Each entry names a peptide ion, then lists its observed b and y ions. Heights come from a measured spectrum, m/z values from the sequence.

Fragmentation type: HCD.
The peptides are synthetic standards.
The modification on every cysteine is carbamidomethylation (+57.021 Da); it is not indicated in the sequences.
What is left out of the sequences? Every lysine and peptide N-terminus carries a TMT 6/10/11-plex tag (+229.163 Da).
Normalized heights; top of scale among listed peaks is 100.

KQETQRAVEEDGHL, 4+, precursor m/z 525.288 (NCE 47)
132.102 -> 22 "y1"
269.161 -> 59 "y2"
294.218 -> 35 "b1^2"
326.182 -> 19 "y3"
358.247 -> 38 "b2^2"
410.584 -> 46 "b6^3"
422.768 -> 80 "b3^2"
434.263 -> 14 "b7^3"
441.209 -> 6 "y4"
467.286 -> 13 "b8^3"
473.292 -> 51 "b4^2"
510.300 -> 46 "b9^3"
537.321 -> 52 "b5^2"
553.314 -> 38 "b10^3"
587.428 -> 10 "b1"
591.656 -> 100 "b11^3"
610.663 -> 22 "b12^3"
615.372 -> 10 "b6^2"
650.891 -> 6 "b7^2"
764.946 -> 9 "b9^2"
829.467 -> 6 "b10^2"
844.529 -> 4 "b3"
886.981 -> 8 "b11^2"
915.492 -> 4 "b12^2"

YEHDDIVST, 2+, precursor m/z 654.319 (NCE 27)
120.066 -> 1 "y1"
207.098 -> 4 "y2"
306.166 -> 1 "y3"
387.685 -> 4 "b4^2"
445.198 -> 100 "b5^2"
501.740 -> 87 "b6^2"
522.276 -> 2 "b2"
551.274 -> 34 "b7^2"
594.790 -> 14 "b8^2"
659.335 -> 3 "b3"
774.362 -> 3 "b4"
889.389 -> 16 "b5"
1002.473 -> 15 "b6"
1101.541 -> 8 "b7"

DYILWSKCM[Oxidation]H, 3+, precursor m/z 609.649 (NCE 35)
156.077 -> 100 "y1"
303.112 -> 5 "y2"
345.197 -> 19 "b1"
410.704 -> 2 "y4^2"
454.220 -> 3 "y5^2"
463.143 -> 3 "y3"
508.260 -> 26 "b2"
547.260 -> 3 "y6^2"
603.802 -> 2 "y7^2"
621.345 -> 42 "b3"
682.903 -> 15 "b7^2"
734.429 -> 36 "b4"
762.918 -> 16 "b8^2"
820.401 -> 2 "y4"
836.436 -> 4 "b9^2"
907.433 -> 3 "y5"
920.508 -> 4 "b5"
1007.540 -> 2 "b6"
1093.512 -> 2 "y6"

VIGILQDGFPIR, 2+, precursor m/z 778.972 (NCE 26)
175.119 -> 11 "y1"
329.239 -> 33 "b1"
385.256 -> 7 "y3"
442.323 -> 21 "b2"
499.344 -> 6 "b3"
532.324 -> 1 "y4"
589.346 -> 100 "y5"
612.428 -> 11 "b4"
704.373 -> 4 "y6"
725.512 -> 7 "b5"
832.431 -> 5 "y7"
853.571 -> 4 "b6"
945.515 -> 10 "y8"
968.598 -> 78 "b7"
1025.619 -> 4 "b8"
1058.599 -> 3 "y9"
1115.621 -> 20 "y10"
1172.688 -> 15 "b9"
1228.705 -> 29 "y11"
1382.824 -> 6 "b11"

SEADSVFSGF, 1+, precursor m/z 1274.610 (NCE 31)
310.140 -> 1 "y3"
317.202 -> 11 "b1"
446.245 -> 27 "b2"
457.208 -> 2 "y4"
517.282 -> 16 "b3"
632.309 -> 100 "b4"
719.341 -> 77 "b5"
818.409 -> 49 "b6"
965.478 -> 19 "b7"
1052.510 -> 7 "b8"
1109.531 -> 3 "b9"

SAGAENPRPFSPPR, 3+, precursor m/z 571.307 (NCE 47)
175.119 -> 100 "y1"
272.172 -> 19 "y2"
317.202 -> 40 "b1"
350.692 -> 3 "y6^2"
369.224 -> 47 "y3"
388.239 -> 28 "b2"
445.261 -> 73 "b3"
456.257 -> 23 "y4"
477.269 -> 6 "y8^2"
506.772 -> 18 "b8^2"
516.298 -> 70 "b4"
534.291 -> 7 "y9^2"
555.299 -> 4 "b9^2"
603.325 -> 11 "y5"
628.833 -> 6 "b10^2"
645.341 -> 47 "b5"
672.349 -> 9 "b11^2"
698.360 -> 2 "y13^2"
700.378 -> 66 "y6"
759.383 -> 26 "b6"
769.402 -> 2 "b13^2"
856.436 -> 4 "b7"

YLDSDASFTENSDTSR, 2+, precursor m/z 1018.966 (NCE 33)
175.119 -> 28 "y1"
262.151 -> 6 "y2"
363.199 -> 84 "y3"
393.234 -> 60 "b1"
478.226 -> 4 "y4"
506.318 -> 27 "b2"
565.258 -> 6 "y5"
621.345 -> 100 "b3"
679.301 -> 24 "y6"
708.377 -> 11 "b4"
808.343 -> 7 "y7"
823.404 -> 65 "b5"
894.441 -> 20 "b6"
909.391 -> 10 "y8"
981.473 -> 19 "b7"
1056.459 -> 8 "y9"
1128.541 -> 13 "b8"
1143.491 -> 9 "y10"
1214.528 -> 46 "y11"
1229.589 -> 6 "b9"
1329.555 -> 5 "y12"
1358.631 -> 6 "b10"
1416.587 -> 32 "y13"
1531.614 -> 10 "y14"
1644.698 -> 10 "y15"
1674.733 -> 7 "b13"

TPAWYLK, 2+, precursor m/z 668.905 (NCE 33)
331.218 -> 100 "b1"
376.276 -> 59 "y1"
489.360 -> 38 "y2"
499.308 -> 13 "b3"
503.800 -> 7 "y6^2"
652.423 -> 35 "y3"
685.387 -> 20 "b4"
838.502 -> 16 "y4"
848.450 -> 20 "b5"
909.540 -> 6 "y5"
961.534 -> 17 "b6"
1006.592 -> 66 "y6"

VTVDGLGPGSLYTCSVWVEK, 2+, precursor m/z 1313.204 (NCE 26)
329.239 -> 13 "b1"
376.276 -> 24 "y1"
430.286 -> 8 "b2"
505.318 -> 24 "y2"
529.355 -> 13 "b3"
604.387 -> 13 "y3"
644.382 -> 100 "b4"
701.403 -> 9 "b5"
790.466 -> 22 "y4"
814.487 -> 44 "b6"
871.509 -> 31 "b7"
889.534 -> 4 "y5"
976.567 -> 4 "y6"
1098.564 -> 5 "y18^2"
1136.597 -> 5 "y7"
1225.699 -> 6 "b11"
1237.645 -> 9 "y8"
1388.762 -> 5 "b12"
1400.708 -> 5 "y9"
1754.898 -> 5 "y13"

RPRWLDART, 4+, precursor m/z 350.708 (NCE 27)
120.066 -> 4 "y1"
193.639 -> 24 "b1^2"
213.813 -> 3 "b3^3"
275.840 -> 6 "b4^3"
276.167 -> 7 "y2"
313.534 -> 4 "b5^3"
320.216 -> 12 "b3^2"
338.854 -> 2 "y8^3"
347.204 -> 94 "y3"
351.877 -> 100 "b6^3"
375.556 -> 3 "b7^3"
413.256 -> 5 "b4^2"
427.589 -> 3 "b8^3"
462.231 -> 56 "y4"
469.798 -> 3 "b5^2"
507.778 -> 28 "y8^2"
527.311 -> 8 "b6^2"
562.830 -> 5 "b7^2"
575.315 -> 12 "y5"
761.394 -> 4 "y6"

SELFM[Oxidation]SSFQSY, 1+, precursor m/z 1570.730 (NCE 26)
317.202 -> 6 "b1"
446.245 -> 25 "b2"
559.329 -> 45 "b3"
706.397 -> 73 "b4"
853.433 -> 61 "b5"
865.340 -> 4 "y7"
940.465 -> 43 "b6"
1012.408 -> 6 "y8"
1027.497 -> 57 "b7"
1174.565 -> 62 "b8"
1254.535 -> 2 "y10"
1302.624 -> 100 "b9"
1389.656 -> 95 "b10"

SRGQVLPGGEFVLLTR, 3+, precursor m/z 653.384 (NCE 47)
175.119 -> 100 "y1"
237.155 -> 16 "b2^2"
251.671 -> 18 "y4^2"
265.666 -> 21 "b3^2"
276.167 -> 26 "y2"
301.205 -> 5 "y5^2"
317.202 -> 16 "b1"
329.695 -> 77 "b4^2"
379.230 -> 37 "b5^2"
389.251 -> 19 "y3"
435.772 -> 28 "b6^2"
484.298 -> 5 "b7^2"
502.335 -> 28 "y4"
512.809 -> 11 "b8^2"
530.325 -> 57 "b3"
541.319 -> 25 "b9^2"
544.809 -> 3 "y10^2"
601.403 -> 16 "y5"
605.841 -> 62 "b10^2"
658.383 -> 36 "b4"
679.375 -> 10 "b11^2"
748.472 -> 20 "y6"
757.452 -> 20 "b5"
870.536 -> 14 "b6"
934.536 -> 8 "y8"
991.557 -> 22 "y9"
1081.632 -> 3 "b9"
1088.610 -> 34 "y10"
1210.674 -> 7 "b10"